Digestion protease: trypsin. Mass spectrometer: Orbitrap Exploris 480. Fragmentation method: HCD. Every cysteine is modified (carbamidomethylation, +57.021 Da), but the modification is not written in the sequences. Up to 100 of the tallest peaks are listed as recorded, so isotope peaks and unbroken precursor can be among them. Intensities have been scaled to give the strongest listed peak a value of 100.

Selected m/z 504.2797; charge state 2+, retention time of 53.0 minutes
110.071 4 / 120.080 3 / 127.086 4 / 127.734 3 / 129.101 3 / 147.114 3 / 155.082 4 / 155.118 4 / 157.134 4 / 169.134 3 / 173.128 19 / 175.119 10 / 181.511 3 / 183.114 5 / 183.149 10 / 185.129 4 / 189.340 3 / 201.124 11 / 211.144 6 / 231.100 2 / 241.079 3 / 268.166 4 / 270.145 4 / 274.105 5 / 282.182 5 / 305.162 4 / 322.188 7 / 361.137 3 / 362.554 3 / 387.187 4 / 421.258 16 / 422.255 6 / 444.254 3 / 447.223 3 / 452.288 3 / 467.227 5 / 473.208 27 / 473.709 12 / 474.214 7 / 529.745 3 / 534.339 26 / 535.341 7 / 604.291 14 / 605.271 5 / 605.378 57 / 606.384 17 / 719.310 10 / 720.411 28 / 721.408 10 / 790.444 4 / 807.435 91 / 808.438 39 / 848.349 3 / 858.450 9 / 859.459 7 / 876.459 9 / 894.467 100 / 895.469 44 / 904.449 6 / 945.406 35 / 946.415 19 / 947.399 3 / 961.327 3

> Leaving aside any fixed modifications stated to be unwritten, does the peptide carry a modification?
No reportable modification.

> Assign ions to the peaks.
[(894.467, "y8"), (807.435, "y7"), (605.378, "y5"), (895.469, "y8 iso1"), (808.438, "y7 iso1"), (720.411, "y6"), (534.339, "y4"), (173.128, "a2"), (606.384, "y5 iso1"), (421.258, "y3"), (201.124, "b2"), (175.119, "y1"), (721.408, "y6 iso1"), (876.459, "y8-H2O"), (322.188, "y2"), (535.341, "y4 iso1"), (274.105, "internal SDA"), (183.114, "b2-H2O"), (185.129, "internal AL"), (157.134, "internal AL-CO"), (270.145, "b3-H2O"), (305.162, "y2-NH3"), (387.187, "internal SDAL"), (120.080, "imm(F)"), (361.137, "internal SSDA")]

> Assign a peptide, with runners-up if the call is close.
LSSDALVFR
Conf.: high, 99%
Probable co-eluting peptide: LGPLALPEDHYER (3+, m/z 503.93): b3 268.166, b5 452.288, y3 467.227, y5 719.310, y6 848.349, y7 945.406